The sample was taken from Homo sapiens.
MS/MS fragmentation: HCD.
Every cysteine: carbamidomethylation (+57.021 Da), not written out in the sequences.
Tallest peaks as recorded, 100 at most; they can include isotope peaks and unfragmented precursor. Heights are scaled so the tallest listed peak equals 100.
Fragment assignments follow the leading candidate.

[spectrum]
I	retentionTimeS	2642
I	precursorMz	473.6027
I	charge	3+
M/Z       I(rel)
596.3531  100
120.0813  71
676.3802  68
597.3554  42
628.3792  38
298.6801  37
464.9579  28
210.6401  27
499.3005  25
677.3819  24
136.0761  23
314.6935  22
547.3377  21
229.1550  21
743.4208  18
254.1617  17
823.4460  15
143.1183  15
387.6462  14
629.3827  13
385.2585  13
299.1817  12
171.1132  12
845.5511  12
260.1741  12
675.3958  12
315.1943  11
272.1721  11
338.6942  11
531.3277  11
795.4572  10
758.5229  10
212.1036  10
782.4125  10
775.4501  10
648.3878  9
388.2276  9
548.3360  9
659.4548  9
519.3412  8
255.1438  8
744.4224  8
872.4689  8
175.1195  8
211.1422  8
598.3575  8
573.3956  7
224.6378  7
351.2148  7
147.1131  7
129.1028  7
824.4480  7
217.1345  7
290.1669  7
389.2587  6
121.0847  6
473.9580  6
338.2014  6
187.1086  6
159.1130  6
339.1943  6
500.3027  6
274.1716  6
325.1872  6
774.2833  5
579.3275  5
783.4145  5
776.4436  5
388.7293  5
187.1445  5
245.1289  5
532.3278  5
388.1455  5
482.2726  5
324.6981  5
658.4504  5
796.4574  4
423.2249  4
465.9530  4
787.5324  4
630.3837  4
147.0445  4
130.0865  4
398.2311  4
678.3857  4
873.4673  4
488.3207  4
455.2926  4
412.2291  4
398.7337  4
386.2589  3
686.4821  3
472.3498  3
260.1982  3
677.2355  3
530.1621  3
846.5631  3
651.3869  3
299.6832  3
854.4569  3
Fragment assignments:
175.12  y1 +R
272.17  y2 +P
385.26  y3 +L
499.30  y4 +N
596.35  y5 +P
298.68  y5^2
743.42  y6 +F
872.47  y7 +Q(deam)
254.16  b2 +PR
351.21  b3 +P
224.64  b4^2 +P
547.34  b5 +V
274.17  b5^2
676.38  b6 +Q(deam)
338.69  b6^2
823.45  b7 +F
412.23  b7^2
255.14  y2-NH3
482.27  y4-NH3
579.33  y5-NH3
290.17  y5-NH3^2
519.34  a5
648.39  a6
795.46  a7
212.10  int PN
217.13  int FP-CO
245.13  int FP
325.19  int PNL
423.22  int PPVQ(deam)
120.08  imm(F)
121.08  imm(F) iso1
299.18  y5^2 iso1
299.68  y5^2 iso2
339.19  b6^2 iso1
386.26  y3 iso1
500.30  y4 iso1
548.34  b5 iso1
597.36  y5 iso1
598.36  y5 iso2
677.38  b6 iso1
678.39  b6 iso2
744.42  y6 iso1
796.46  a7 iso1
824.45  b7 iso1
873.47  y7 iso1
Best match: PRPPVQ(deam)FPNLPR - secure
Elemental formula: C66H103N19O16
Theoretical neutral mass: 1417.7830 Da
Error: +2.3 ppm
Matched intensity: 58%
Bond coverage: 10 of 11
Source protein: Protein DDI1 homolog 2 (DDI2, Q5TDH0)
Taxon: Homo sapiens